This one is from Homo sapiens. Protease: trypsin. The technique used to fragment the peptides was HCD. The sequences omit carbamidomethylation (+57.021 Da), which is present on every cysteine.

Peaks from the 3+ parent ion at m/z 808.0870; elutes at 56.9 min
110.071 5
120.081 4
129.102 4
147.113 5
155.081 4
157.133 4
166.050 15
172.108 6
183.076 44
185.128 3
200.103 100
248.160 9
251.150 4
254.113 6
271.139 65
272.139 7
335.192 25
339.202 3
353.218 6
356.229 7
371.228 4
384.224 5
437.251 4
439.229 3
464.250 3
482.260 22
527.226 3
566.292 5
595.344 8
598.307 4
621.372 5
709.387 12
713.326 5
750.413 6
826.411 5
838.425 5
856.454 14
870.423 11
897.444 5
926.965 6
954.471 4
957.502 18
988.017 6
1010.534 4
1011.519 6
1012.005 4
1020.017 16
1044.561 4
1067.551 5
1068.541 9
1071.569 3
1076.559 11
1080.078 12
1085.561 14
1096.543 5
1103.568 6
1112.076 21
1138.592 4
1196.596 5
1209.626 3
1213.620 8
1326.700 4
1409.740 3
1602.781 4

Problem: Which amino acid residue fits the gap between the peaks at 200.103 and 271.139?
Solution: Observed difference: 71.036. Matching residue: alanine (A). Residue mass: 71.037.

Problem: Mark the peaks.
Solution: 147.11 y1, 248.16 y2, 335.19 y3, 482.26 y4, 595.34 y5, 709.39 y6, 856.45 y7, 957.50 y8, 1085.56 y9, 1213.62 y10, 1326.70 y11, 1602.78 y13, 870.42 y14^2, 926.97 y15^2, 1020.02 y17^2, 1076.56 y18^2, 1112.08 y19^2, 200.10 b2, 271.14 b3, 384.22 b4, 1096.54 b10, 1209.63 b11, 129.10 y1-H2O, 464.25 y4-H2O, 1067.55 y9-H2O, 1068.54 y9-NH3, 1196.60 y10-NH3, 598.31 y10-H2O^2, 1409.74 y12-CH4SO, 838.43 y14-CH4SO^2, 988.02 y17-CH4SO^2, 1044.56 y18-CH4SO^2, 1080.08 y19-CH4SO^2, 1103.57 y19-NH3^2, 183.08 b2-NH3, 254.11 b3-NH3, 172.11 a2, 356.23 a4, 157.13 internal AI-CO, 185.13 internal AI, 251.15 internal LH, 371.23 internal AISV, 437.25 internal SVLH, 527.23 internal LHEM[Oxidation], 110.07 imm(H), 120.08 imm(F)

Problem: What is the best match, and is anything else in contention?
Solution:
- AQAISVLHEM[Oxidation]IQQTFNLFSTK, very strong, 99%

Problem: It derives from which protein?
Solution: Interferon alpha-21 (IFNA21, P01568), residues 74 to 94; it is shared, with other genes numbering 2.

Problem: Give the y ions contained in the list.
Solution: y1, y2, y3, y4, y5, y6, y7, y8, y9, y10, y11, y13, y14, y15, y17, y18 and y19.

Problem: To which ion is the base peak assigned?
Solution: The signal at m/z 200.103 is annotated b2: the first 2 residues (AQ), charge 1+.

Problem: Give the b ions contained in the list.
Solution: b2, b3, b4, b10 and b11.